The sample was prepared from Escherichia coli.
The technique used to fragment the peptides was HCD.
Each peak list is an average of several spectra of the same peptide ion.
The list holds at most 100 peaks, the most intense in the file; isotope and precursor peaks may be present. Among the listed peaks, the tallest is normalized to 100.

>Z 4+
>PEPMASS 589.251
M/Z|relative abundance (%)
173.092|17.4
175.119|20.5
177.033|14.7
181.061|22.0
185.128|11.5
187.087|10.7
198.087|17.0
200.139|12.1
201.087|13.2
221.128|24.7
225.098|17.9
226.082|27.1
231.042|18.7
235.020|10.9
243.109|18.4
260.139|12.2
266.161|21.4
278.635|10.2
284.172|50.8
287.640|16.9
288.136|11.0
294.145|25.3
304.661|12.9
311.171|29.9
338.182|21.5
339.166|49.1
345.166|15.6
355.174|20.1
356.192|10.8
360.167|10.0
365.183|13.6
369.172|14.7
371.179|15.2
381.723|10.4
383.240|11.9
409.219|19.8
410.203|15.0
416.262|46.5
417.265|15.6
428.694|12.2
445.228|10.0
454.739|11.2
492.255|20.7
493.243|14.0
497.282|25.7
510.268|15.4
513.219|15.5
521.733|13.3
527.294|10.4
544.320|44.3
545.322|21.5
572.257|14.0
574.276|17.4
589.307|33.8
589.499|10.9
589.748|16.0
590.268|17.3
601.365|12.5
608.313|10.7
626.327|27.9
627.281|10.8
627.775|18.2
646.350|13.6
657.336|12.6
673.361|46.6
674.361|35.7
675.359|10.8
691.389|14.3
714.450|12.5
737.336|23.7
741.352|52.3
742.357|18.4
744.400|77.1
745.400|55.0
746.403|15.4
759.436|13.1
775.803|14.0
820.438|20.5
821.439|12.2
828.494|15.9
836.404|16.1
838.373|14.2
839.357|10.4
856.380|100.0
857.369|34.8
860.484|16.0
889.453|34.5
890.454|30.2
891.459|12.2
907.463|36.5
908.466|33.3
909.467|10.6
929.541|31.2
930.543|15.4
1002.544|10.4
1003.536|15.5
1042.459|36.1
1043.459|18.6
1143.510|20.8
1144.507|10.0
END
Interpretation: QNLATFC[+305.0682]QTWDDENVHK
Certainty: 99%
PTMs: glutathionylation on C7
Molecular formula: C98H144N28O36S2
Theoretical neutral mass: 2352.9739 Da
Explained intensity: 37%
Cleavages seen: 10 of 16
Order not fixed by the main ion series: Q1-N2, A4-Q8, H16-K17
Peak identities: y7 856.38, y6 741.35, y2 284.17, b3-NH3 339.17, y8 1042.46, y7 M+1 857.37, y5 626.33, b2-NH3 226.08, y4 497.28, b3-H2O 338.18, y2-H2O 266.16, y9 1143.51, b4-H2O 409.22, y8 M+1 1043.46, y6 M+1 742.36, b2 243.11, y10-NH3++ 627.78, b2-H2O 225.10, y8-NH3++ 513.22, b5-H2O 510.27, y6++ 371.18, b4-NH3 410.20, y7-H2O 838.37, y9++ 572.26, y8++ 521.73, y5-H2O++ 304.66, b6-H2O 657.34, y7++ 428.69, y3 383.24, y10-H2O++ 627.28, b3 356.19, y5-H2O 608.31, y7-NH3 839.36, y9 M+1 1144.51